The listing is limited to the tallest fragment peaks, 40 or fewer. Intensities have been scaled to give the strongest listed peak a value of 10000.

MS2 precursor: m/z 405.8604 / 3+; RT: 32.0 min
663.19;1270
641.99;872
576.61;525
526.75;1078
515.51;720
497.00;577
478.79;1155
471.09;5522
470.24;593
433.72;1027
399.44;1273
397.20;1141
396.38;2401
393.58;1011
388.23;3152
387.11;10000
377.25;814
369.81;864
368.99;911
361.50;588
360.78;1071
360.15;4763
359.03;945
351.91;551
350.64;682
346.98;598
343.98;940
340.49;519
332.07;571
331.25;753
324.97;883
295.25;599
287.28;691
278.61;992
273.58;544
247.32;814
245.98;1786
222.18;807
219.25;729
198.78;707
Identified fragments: 222.18 = y3++, 278.61 = y4++, 360.15 = y5++, 433.72 = y6++, 515.51 = y7++, 343.98 = y7+++, 387.11 = b6++
Top candidate: EGYFYIMHR (prob. 0.99)
Theoretical neutral mass: 1214.5543 Da
Intensity explained: 35%
Backbone bonds with an ion: 5 of 8
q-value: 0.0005
Organism: Trichococcus patagoniensis
Measured neutral mass: 1214.559 Da

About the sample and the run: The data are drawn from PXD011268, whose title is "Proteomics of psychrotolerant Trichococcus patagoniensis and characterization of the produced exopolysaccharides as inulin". Sample organism: Trichococcus patagoniensis. Sample details: strain: DSM 18806T; material: cells; treatment: growth at 30 °C; extract: French press lysate, in-gel tryptic digest; fraction: gel slice c. The peptides result from digestion with trypsin. Recorded with CID fragmentation (instrument: LTQ Orbitrap). Low-resolution MS/MS; allow 0.5 m/z on fragment masses.